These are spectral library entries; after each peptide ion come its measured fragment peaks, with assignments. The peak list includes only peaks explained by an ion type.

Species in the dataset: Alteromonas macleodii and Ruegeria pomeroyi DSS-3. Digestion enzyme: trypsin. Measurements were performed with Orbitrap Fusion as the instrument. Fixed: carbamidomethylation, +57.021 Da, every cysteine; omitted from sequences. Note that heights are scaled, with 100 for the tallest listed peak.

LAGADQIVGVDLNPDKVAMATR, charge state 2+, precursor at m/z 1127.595
175.119 7.7 <y1>
185.128 6.5 <b2>
242.149 12.2 <b3>
244.092 22.4 <int. DQ>
276.166 5.3 <y2>
313.187 5.1 <b4>
315.129 16.0 <int. ADQ>
347.203 9.9 <y3>
357.176 9.7 <int. DQI>
372.150 6.8 <int. GADQ>
410.201 9.1 <b5-H2O>
428.213 15.6 <b5>
478.244 7.0 <y4>
528.279 10.2 <a6>
538.261 12.5 <b6-H2O>
539.247 14.5 <b6-NH3>
549.280 22.0 <y5>
556.271 27.0 <b6>
641.362 14.1 <a7>
648.349 12.0 <y6>
651.347 7.7 <b7-H2O>
669.355 22.4 <b7>
740.425 4.4 <a8>
768.422 11.0 <b8>
776.444 38.0 <y7>
793.421 7.9 <y15++>
825.447 5.2 <b9>
905.477 4.7 <y17-NH3++>
905.977 6.2 <y17-NH3++ isotope>
913.990 6.6 <y17++>
924.513 5.8 <b10>
971.500 4.8 <y18++>
988.522 44.0 <y9>
1035.534 8.0 <y20++>
1102.565 20.8 <y10>
1119.080 5.4 <precursor-NH3++>
1215.651 35.1 <y11>
1313.656 5.4 <y12-NH3>
1330.676 52.1 <y12>
1429.743 14.3 <y13>
1469.747 8.4 <y14-NH3>
1486.766 100.0 <y14>
1568.817 5.1 <y15-NH3>
1585.836 76.1 <y15>
1698.923 14.5 <y16>
Confidence: confident